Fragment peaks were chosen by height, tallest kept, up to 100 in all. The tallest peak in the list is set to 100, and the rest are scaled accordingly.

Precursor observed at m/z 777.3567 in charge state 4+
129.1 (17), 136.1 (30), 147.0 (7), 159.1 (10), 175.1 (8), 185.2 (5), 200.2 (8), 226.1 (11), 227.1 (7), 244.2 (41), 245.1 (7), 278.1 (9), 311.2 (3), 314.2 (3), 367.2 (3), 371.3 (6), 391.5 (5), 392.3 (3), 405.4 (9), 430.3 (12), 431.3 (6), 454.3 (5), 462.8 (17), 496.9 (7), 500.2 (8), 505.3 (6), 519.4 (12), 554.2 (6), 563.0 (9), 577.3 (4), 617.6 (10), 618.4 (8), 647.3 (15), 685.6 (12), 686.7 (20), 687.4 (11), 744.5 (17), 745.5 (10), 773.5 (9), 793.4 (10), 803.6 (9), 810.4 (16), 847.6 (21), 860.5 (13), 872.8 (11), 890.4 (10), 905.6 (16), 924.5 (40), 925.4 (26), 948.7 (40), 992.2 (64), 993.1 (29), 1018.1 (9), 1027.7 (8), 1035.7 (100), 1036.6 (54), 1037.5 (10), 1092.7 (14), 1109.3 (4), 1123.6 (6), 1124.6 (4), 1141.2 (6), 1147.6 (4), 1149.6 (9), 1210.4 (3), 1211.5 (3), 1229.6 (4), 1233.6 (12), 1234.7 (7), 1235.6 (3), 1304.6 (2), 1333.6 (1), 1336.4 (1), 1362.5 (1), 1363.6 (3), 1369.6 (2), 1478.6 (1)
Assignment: NKQEFYNISSSDSEDESGKTPWFWPK
Reliability: secure
Modified residues: none
Precursor mass error: -0.5 ppm
Matched intensity: 58%
Bond coverage: 16 of 25
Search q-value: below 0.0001
Protein match: G-protein coupled receptor-associated sorting protein 1 (Gprasp1, Q5U4C1)
Organism: Mus musculus
Stretches of unproven order: N1-Q3, S11-D12, S13-D15, S17-T20, P21-W22
Fragment assignments: 129.1 is y1-H2O, 136.1 is imm(Y), 147.0 is y1, 159.1 is imm(W), 226.1 is b2-NH3 or y2-H2O, 244.2 is y2, 371.3 is b3, 430.3 is y3, 462.8 is b7²⁺, 500.2 is b4, 519.4 is b8²⁺, 563.0 is b9²⁺, 577.3 is y4, 617.6 is y10²⁺, 647.3 is b5, 793.4 is b6-NH3, 810.4 is b6, 847.6 is y14²⁺, 860.5 is y6, 872.8 is b15²⁺, 924.5 is b7, 925.4 is b7+i, 948.7 is y16²⁺, 992.2 is y17²⁺, 1035.7 is y18²⁺, 1233.6 is y10, 1234.7 is y10+i

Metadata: The origin of the sample is Mus musculus. The study examines the order of chromatin and transcription changes during X chromosome loss of activity, induced by doxycycline-driven Xist expression in female mouse embryonic stem cells. To find HDAC3 interaction partners, anti-FLAG immunoprecipitations from endogenously 3xFLAG-tagged HDAC3 cells were compared with untagged parental cells by label-free mass spectrometry, in five replicates each. Sample details: strain: TX1072 female embryonic stem cell line or derived clone; material: embryonic stem cell nuclear extract; extract: anti-FLAG immunoprecipitation, on-bead digest. Protease used: trypsin. These are HCD spectra acquired on Orbitrap Fusion. Fragment m/z values are accurate only to about 0.5.